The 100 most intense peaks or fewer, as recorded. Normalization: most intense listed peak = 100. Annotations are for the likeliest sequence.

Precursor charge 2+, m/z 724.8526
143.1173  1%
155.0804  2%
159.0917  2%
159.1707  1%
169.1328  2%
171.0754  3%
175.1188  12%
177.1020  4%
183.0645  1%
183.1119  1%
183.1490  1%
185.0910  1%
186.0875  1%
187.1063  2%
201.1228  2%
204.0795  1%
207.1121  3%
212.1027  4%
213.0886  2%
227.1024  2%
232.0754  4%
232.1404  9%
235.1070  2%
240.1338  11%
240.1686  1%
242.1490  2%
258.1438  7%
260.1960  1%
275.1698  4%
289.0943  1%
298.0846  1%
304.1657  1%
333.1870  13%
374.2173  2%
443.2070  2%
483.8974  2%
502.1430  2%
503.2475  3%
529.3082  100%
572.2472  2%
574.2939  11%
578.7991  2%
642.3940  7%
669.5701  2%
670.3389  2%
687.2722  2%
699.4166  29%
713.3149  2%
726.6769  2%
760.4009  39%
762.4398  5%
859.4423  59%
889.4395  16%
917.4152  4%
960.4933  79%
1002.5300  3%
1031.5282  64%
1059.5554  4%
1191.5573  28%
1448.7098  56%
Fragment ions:
y1	175.1188
int SL-H2O	183.1119
int SL	201.1228
int C(+57.02)A-CO	204.0795
int C(+57.02)A	232.0754
y2	232.1404
b3-H2O	240.1338
b3	258.1438
y3	333.1870
y5	529.3082
b6-H2O	572.2472
y6	642.3940
y7	699.4166
y8	859.4423
y9	960.4933
y10	1031.5282
y11	1191.5573
Peptide matches:
#1 GSLC(+57.02)ATC(+57.02)GLPVTGR (confidence 99%)
Modifications: carbamidomethylation on C4 and carbamidomethylation on C7
Theoretical neutral mass: 1447.6912 Da
Mass error: -0.4 ppm
Cleavages seen: 10 of 13
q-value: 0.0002
Precursor neutral mass: 1447.691 Da

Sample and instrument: The sample analysed here came from Homo sapiens. Sample conditions: material: kidney glomeruli (laser-microdissected, FFPE biopsy); clinical group: primary focal segmental glomerulosclerosis. The protease here was trypsin. Acquisition was done on Q Exactive.